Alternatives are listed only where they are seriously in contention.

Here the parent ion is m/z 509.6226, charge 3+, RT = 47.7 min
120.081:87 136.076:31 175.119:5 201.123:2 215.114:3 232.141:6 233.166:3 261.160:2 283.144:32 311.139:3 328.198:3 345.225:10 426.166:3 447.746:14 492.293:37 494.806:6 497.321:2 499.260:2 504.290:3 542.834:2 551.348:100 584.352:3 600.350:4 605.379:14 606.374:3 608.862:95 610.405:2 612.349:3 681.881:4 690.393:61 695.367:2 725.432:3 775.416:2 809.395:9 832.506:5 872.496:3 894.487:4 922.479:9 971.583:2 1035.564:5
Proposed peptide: FYDIRNLLFLGR
Confidence: confident
Close rivals: nothing close
Molecular formula: C73H111N19O17; Explained intensity: 93%; Organism: Akkermansia muciniphila; Measured neutral mass: 1525.846 Da; Residues the ladder does not order: none
Explained peaks:
175.119: y1
232.141: y2
345.225: y3
492.293: y4
605.379: y5
832.506: y7
494.806: y8 2+
551.348: y9 2+
608.862: y10 2+
690.393: y11 2+
311.139: b2
426.166: b3
809.395: b6
922.479: b7
1035.564: b8
215.114: y2-NH3
328.198: y3-NH3
971.583: y8-NH3
542.834: y9-NH3 2+
600.350: y10-NH3 2+
681.881: y11-NH3 2+
283.144: a2
894.487: a7
233.166: internal LF-CO
261.160: internal LF
497.321: internal IRNL
499.260: internal DIRN
120.081: F immonium
136.076: Y immonium

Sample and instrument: Sample species: Akkermansia muciniphila ATCC BAA-835. Sample conditions: strain: MucT (ATCC BAA-835); material: cells; medium: basal medium; treatment: vehicle control; time: 12 h. The peptides result from digestion with trypsin. Tandem mass spectra were obtained on Orbitrap Exploris 480 by means of HCD fragmentation.